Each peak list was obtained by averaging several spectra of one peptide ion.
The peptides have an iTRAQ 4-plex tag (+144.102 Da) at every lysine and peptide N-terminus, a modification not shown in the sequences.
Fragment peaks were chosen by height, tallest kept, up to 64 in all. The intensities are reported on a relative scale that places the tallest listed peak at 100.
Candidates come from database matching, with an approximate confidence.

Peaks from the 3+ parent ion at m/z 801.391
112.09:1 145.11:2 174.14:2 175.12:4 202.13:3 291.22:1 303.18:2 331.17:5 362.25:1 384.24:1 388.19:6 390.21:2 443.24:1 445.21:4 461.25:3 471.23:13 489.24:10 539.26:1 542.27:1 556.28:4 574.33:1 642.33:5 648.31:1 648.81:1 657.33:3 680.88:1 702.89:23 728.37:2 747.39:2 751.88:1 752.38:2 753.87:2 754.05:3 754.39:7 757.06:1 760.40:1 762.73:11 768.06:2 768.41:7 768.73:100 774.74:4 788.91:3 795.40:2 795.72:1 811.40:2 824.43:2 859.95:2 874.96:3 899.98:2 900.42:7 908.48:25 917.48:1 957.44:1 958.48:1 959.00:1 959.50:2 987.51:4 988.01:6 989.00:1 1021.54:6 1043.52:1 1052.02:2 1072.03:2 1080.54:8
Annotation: 112.09 (imm. R-NH3), 145.11 (tag ion), 174.14 (a1+), 175.12 (y1+), 202.13 (b1+), 303.18 (a2+), 331.17 (b2+), 384.24 (internal-GLGR), 388.19 (b3+), 390.21 (y3+), 461.25 (a4+), 471.23 (b4-H2O+), 489.24 (b4+), 556.28 (y5-H3PO4+), 642.33 (b13++), 657.33 (b6+), 702.89 (y14-H3PO4++), 728.37 (b7+), 747.39 (b15++), 754.39 (y7-H3PO4+), 760.40 (y15-H3PO4++), 768.73 (precursor-H3PO4+++), 788.91 (y16-H3PO4++), 795.72 (precursor-NH3+++), 811.40 (y8-H3PO4+), 824.43 (b17++), 859.95 (y18-H3PO4++), 874.96 (b18++), 900.42 (b9+), 908.48 (y19-H3PO4++), 957.44 (b10+), 959.00 (y20-H3PO4++), 959.50 (y20-H3PO4++ M+1), 987.51 (y21-H3PO4++), 988.01 (y21-H3PO4++ M+1), 1021.54 (y10-H3PO4+), 1052.02 (y22-H3PO4++)
Peptide call: GEGTPAAGDGLGRPLGPTPS(+79.97)QSR
Probability: 75%
Alternatives: GEGTPAAGDGLGRPLGPT(+79.97)PSQSR (10%); GEGTPAAGDGLGRPLGPTPSQS(+79.97)R (10%)
Source protein: Solute carrier family 12 member 2 (Slc12a2, P55012)
Protein positions: 55-77

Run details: organism=Mus musculus. MS/MS fragmentation: HCD.